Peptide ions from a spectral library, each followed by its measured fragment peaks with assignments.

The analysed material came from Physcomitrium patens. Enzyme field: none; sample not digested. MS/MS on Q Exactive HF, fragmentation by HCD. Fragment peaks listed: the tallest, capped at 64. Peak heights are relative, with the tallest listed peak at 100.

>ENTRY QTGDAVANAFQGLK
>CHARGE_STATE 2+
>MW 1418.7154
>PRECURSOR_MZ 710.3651
mass, relative abundance, annotation
129.102, 6, y1-H2O
130.050, 3, 
140.070, 3, 
143.118, 3, 
147.112, 7, y1
148.060, 6, 
178.203, 8, 
184.108, 3, 
185.092, 10, 
202.118, 7, a2
209.103, 4, 
212.103, 8, b2-H2O
213.087, 8, b2-NH3
230.113, 12, b2
244.092, 4, internal-GDA
261.144, 5, 
274.103, 3, internal-TGD
314.134, 4, 
317.218, 12, y3
339.130, 4, 
345.141, 4, internal-TGDA
357.140, 3, 
367.125, 4, 
384.151, 12, b4-H2O
385.136, 44, b4-NH3
402.161, 3, b4
410.167, 3, 
428.177, 5, 
438.163, 5, 
444.208, 3, 
445.277, 8, y4
455.189, 5, b5-H2O
456.173, 39, b5-NH3
473.199, 6, b5
509.236, 7, 
527.246, 6, 
554.257, 6, b6-H2O
555.242, 7, b6-NH3
572.267, 3, b6
592.346, 11, y5
625.294, 3, b7-H2O
626.281, 3, b7-NH3
663.384, 11, y6
674.396, 8, 
675.400, 11, 
692.355, 8, 
692.853, 10, 
701.361, 86, parent-H2O++
739.338, 2, b8-H2O
777.426, 31, y7
811.362, 6, b9-NH3
831.437, 7, y8-NH3
848.464, 100, y8
947.532, 34, y9
957.442, 2, b10-H2O
1018.569, 22, y10
1073.970, 2, 
1074.470, 3, 
1133.596, 7, y11
1142.523, 3, b12-H2O
1190.617, 38, y12
1230.533, 3, 
1255.612, 3, b13-H2O
1291.666, 7, y13
ID confidence: 0.99